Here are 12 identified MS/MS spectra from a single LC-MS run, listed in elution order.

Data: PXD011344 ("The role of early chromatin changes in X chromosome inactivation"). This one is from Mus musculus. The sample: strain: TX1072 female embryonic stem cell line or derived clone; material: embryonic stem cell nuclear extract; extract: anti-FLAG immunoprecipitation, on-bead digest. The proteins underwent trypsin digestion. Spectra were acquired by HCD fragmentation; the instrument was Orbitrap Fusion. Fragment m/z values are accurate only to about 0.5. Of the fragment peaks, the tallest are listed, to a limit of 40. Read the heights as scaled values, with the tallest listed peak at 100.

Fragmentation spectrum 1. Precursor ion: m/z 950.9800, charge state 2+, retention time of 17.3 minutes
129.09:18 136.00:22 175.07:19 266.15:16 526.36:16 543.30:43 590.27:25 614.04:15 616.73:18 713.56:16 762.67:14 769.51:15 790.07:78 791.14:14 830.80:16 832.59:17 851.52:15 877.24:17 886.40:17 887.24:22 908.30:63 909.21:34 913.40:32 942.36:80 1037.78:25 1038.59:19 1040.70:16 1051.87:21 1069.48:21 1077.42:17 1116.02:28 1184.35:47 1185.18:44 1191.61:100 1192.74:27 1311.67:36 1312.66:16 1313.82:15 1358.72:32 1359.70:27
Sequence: YGVRNPPEASASEPIASR - 0.90
Assignments:
| m/z | ion |
|---|---|
| 175.07 | y1 |
| 543.30 | y5 |
| 1311.67 | y13 |
| 713.56 | y14^2+ |
| 590.27 | b5 |
| 913.40 | b8 |
| 1358.72 | b13 |
| 526.36 | y5-17 |
| 942.36 | precursor-18^2+ |
| 1312.66 | y13 13C |
| 1359.70 | b13 13C |

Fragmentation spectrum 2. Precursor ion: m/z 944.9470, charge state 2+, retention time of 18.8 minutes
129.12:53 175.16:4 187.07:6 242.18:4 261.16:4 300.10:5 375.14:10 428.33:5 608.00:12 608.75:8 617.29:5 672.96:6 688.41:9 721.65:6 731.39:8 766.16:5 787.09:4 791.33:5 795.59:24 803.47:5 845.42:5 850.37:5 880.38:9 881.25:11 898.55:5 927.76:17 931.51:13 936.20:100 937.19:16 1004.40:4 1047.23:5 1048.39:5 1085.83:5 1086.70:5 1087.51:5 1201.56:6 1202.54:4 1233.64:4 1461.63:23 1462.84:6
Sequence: EGIKPMWEDDANKNGGK - 0.99
Assignments:
| m/z | ion |
|---|---|
| 261.16 | y3 |
| 375.14 | y4 |
| 617.29 | y6 |
| 688.41 | y7 |
| 803.47 | y8 |
| 1233.64 | y11 |
| 1461.63 | y13 |
| 731.39 | y13^2+ |
| 795.59 | y14^2+ |
| 880.38 | y16^2+ |
| 300.10 | b3 |
| 428.33 | b4 |
| 1201.56 | b10 |
| 129.12 | y1-18 |
| 936.20 | precursor-18^2+ |
| 1202.54 | b10 13C |

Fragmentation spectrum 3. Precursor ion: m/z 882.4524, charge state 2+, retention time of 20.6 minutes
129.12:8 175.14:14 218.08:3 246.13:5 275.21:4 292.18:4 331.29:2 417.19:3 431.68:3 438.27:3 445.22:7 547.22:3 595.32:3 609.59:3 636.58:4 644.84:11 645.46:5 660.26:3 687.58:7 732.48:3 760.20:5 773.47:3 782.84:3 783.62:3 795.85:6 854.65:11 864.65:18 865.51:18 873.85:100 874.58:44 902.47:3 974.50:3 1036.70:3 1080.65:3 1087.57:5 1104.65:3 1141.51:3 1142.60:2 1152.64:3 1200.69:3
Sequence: NMTEALLELHGHSRR - 0.99
Assignments:
| m/z | ion |
|---|---|
| 175.14 | y1 |
| 331.29 | y2 |
| 431.68 | y7^2+ |
| 1104.65 | y9 |
| 609.59 | y10^2+ |
| 644.84 | y11^2+ |
| 760.20 | y13^2+ |
| 246.13 | b2 |
| 547.22 | b5 |
| 660.26 | b6 |
| 773.47 | b7 |
| 902.47 | b8 |
| 1152.64 | b10 |
| 595.32 | y5-17 |
| 732.48 | y6-17 |
| 974.50 | y8-17 |
| 1087.57 | y9-17 |
| 1200.69 | y10-17 |
| 218.08 | a2 |
| 873.85 | precursor-18^2+ |

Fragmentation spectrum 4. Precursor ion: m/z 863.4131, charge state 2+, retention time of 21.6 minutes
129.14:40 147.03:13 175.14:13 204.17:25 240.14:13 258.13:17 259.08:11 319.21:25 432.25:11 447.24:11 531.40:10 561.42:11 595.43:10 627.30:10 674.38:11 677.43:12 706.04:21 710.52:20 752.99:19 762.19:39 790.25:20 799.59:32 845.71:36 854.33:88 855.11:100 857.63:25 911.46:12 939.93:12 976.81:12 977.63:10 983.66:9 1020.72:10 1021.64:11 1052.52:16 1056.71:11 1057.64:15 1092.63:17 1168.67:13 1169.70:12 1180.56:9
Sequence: EQFNDFRDLNKDGK - 0.99
Assignments:
| m/z | ion |
|---|---|
| 147.03 | y1 |
| 204.17 | y2 |
| 319.21 | y3 |
| 447.24 | y4 |
| 561.42 | y5 |
| 674.38 | y6 |
| 1092.63 | y9 |
| 258.13 | b2 |
| 1052.52 | b8 |
| 762.19 | b12^2+ |
| 129.14 | y1-18 |
| 595.43 | y10-18^2+ |
| 240.14 | b2-18 |
| 854.33 | precursor-18^2+ |

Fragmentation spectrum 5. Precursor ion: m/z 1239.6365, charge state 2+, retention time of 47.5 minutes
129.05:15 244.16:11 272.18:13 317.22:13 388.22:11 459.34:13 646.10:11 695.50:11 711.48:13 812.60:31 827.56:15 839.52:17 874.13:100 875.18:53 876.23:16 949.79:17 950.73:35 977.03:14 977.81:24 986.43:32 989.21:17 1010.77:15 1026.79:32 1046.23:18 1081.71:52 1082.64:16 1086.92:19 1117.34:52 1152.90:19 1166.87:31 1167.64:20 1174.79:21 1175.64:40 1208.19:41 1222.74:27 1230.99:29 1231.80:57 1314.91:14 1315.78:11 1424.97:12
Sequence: REIAQLKNQLEESEFTCAAAVK - 0.90
Assignments:
| m/z | ion |
|---|---|
| 317.22 | y3 |
| 388.22 | y4 |
| 459.34 | y5 |
| 1026.79 | y10 |
| 711.48 | b6 |
| 839.52 | b7 |
| 1081.71 | b9 |
| 1010.77 | b17^2+ |
| 1046.23 | b18^2+ |
| 1117.34 | b20^2+ |
| 1152.90 | y21-18^2+ |
| 129.05 | a1 or y1-18 |
| 1166.87 | b21^2+ or a10 |
| 1230.99 | precursor-18^2+ |
| 1082.64 | b9 13C |

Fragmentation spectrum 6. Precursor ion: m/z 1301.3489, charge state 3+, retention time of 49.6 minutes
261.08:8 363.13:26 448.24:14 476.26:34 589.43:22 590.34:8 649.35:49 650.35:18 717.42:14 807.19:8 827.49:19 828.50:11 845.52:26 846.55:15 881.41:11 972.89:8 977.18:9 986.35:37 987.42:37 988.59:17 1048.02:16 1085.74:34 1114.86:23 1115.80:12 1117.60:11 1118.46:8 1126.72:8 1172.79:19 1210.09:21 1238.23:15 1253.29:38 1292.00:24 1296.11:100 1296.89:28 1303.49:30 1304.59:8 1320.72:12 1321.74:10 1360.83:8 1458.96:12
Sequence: [Gln->pyro-Glu]-QNHILKQPALGHPGQRPDKEPNLAYEPQLPYIEK - 0.90
Assignments:
| m/z | ion |
|---|---|
| 649.35 | y5 |
| 1292.00 | y22^2+ |
| 363.13 | b3 |
| 476.26 | b4 |
| 589.43 | b5 |
| 717.42 | b6 |
| 845.52 | b7 |
| 1126.72 | b10 |
| 1320.72 | b12 |
| 986.35 | b18^2+ |
| 1114.86 | b20^2+ |
| 972.89 | b26^3+ |
| 1117.60 | b30^3+ |
| 827.49 | b7-18 |
| 977.18 | b18-18^2+ |
| 448.24 | a4 |
| 590.34 | b5 13C |
| 650.35 | y5 13C |
| 828.50 | b7-18 13C |
| 846.55 | b7 13C |
| 1321.74 | b12 13C |

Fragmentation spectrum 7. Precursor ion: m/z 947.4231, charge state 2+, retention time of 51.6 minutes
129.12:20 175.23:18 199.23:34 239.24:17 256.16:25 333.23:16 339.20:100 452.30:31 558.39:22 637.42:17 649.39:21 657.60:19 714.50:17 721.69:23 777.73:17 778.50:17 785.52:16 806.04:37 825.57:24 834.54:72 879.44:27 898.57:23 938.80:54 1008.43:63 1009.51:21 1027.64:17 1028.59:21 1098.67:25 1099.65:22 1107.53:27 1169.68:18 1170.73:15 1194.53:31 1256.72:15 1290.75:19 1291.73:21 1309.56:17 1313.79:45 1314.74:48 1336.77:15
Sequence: LIGPTCDSVEDDMNASAR - 0.99
Assignments:
| m/z | ion |
|---|---|
| 175.23 | y1 |
| 333.23 | y3 |
| 649.39 | y6 |
| 879.44 | y8 |
| 1008.43 | y9 |
| 1107.53 | y10 |
| 1194.53 | y11 |
| 1309.56 | y12 |
| 806.04 | y15^2+ |
| 834.54 | y16^2+ |
| 825.57 | y16-18^2+ |
| 199.23 | a2 |
| 256.16 | a3 |
| 938.80 | precursor-18^2+ |
| 1009.51 | y9 13C |

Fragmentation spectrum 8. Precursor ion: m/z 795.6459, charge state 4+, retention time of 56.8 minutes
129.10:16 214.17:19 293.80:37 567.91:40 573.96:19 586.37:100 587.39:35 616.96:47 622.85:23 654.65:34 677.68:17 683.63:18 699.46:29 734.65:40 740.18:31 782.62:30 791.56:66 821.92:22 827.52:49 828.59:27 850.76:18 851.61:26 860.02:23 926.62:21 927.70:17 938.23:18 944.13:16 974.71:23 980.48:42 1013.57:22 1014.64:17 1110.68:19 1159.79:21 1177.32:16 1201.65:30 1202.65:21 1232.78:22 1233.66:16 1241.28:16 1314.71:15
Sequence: QLQEAHRDFGPSSQHFLSTSVQLPWQR - 0.90
Assignments:
| m/z | ion |
|---|---|
| 586.37 | y4 |
| 293.80 | y4^2+ |
| 699.46 | y5 |
| 827.52 | y6 |
| 926.62 | y7 |
| 1013.57 | y8 |
| 1201.65 | y10 |
| 1314.71 | y11 |
| 980.48 | y25^3+ |
| 860.02 | b15^2+ |
| 573.96 | b15^3+ |
| 622.85 | b16^3+ |
| 1177.32 | b21^2+ |
| 1241.28 | b22^2+ |
| 782.62 | b14-18^2+ |
| 214.17 | a2 |
| 587.39 | y4 13C |
| 828.59 | y6 13C |
| 1014.64 | y8 13C |
| 1202.65 | y10 13C |

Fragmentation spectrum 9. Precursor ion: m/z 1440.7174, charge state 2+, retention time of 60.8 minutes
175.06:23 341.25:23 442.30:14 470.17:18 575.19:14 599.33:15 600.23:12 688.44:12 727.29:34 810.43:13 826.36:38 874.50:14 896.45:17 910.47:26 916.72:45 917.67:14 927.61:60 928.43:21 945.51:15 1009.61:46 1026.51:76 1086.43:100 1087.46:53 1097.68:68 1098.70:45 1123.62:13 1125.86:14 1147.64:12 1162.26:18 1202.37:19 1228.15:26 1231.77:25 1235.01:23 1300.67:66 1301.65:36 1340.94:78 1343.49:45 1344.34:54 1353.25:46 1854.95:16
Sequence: VTPDQEEQVPSISGLPEEAGELSGGKAR - 0.90
Assignments:
| m/z | ion |
|---|---|
| 175.06 | y1 |
| 575.19 | y6 |
| 688.44 | y7 |
| 874.50 | y9 |
| 945.51 | y10 |
| 1300.67 | y13 |
| 1854.95 | y19 |
| 1235.01 | y24^2+ |
| 1340.94 | y26^2+ |
| 927.61 | b8 |
| 1026.51 | b9 |
| 1123.62 | b10 |
| 470.17 | y5-18 |
| 910.47 | b8-17 |
| 1009.61 | b9-17 |
| 928.43 | b8 13C |
| 1301.65 | y13 13C |

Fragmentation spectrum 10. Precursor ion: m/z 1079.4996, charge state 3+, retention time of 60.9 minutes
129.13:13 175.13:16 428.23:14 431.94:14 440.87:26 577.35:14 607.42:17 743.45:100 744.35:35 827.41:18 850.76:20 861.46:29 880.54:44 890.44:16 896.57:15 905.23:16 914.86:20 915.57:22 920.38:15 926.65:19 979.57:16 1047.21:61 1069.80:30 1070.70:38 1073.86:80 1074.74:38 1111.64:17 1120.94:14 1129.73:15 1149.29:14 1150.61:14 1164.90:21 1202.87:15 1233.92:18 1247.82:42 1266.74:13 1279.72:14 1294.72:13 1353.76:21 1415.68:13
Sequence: ERPISMINEASNYNMASDYAVHPMSPVGR - 0.90
Assignments:
| m/z | ion |
|---|---|
| 175.13 | y1 |
| 428.23 | y4 |
| 743.45 | y7 |
| 880.54 | y8 |
| 440.87 | y8^2+ |
| 979.57 | y9 |
| 607.42 | y11^2+ |
| 1415.68 | y13 |
| 827.41 | b7 |
| 1070.70 | b9 |
| 1129.73 | b20^2+ |
| 1247.82 | b22^2+ |
| 1073.86 | precursor-18^3+ |
| 744.35 | y7 13C |

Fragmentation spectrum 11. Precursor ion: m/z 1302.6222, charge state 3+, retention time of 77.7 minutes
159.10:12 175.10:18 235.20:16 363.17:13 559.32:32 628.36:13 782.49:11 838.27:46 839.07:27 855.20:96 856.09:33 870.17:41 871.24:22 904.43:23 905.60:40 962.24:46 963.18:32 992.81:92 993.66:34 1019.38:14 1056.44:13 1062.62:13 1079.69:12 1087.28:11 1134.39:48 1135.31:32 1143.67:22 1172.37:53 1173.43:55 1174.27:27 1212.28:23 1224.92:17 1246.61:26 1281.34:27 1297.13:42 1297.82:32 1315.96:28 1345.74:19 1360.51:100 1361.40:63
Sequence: ASDDWWEGRHNGIDGLIPHQYIVVQDTEDGVVER - 0.90
Assignments:
| m/z | ion |
|---|---|
| 175.10 | y1 |
| 559.32 | y5 |
| 904.43 | y8 |
| 1019.38 | y9 |
| 1246.61 | y11 |
| 1345.74 | y12 |
| 992.81 | y17^2+ |
| 1134.39 | y20^2+ |
| 1173.43 | y30^3+ |
| 905.60 | b16^2+ |
| 962.24 | b17^2+ |
| 1224.92 | b21^2+ |
| 1281.34 | b22^2+ |

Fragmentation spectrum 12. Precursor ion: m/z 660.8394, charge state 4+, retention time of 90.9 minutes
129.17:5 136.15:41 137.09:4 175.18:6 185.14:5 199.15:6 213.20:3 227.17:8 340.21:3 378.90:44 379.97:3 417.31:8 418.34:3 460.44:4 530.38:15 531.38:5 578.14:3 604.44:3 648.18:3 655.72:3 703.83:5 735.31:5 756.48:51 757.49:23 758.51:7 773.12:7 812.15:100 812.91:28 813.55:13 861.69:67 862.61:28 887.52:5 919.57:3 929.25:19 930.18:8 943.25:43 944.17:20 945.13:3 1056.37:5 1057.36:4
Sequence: SEMLRDIIREYTDVYPEIIER - 0.90
Assignments:
| m/z | ion |
|---|---|
| 175.18 | y1 |
| 417.31 | y3 |
| 530.38 | y4 |
| 756.48 | y6 |
| 378.90 | y6^2+ |
| 919.57 | y7 |
| 460.44 | y7^2+ |
| 703.83 | b11^2+ |
| 812.15 | b13^2+ |
| 861.69 | b14^2+ |
| 943.25 | b15^2+ |
| 1056.37 | b17^2+ |
| 199.15 | b2-18 |
| 136.15 | imm. Y |
| 418.34 | y3 13C |
| 531.38 | y4 13C |
| 757.49 | y6 13C |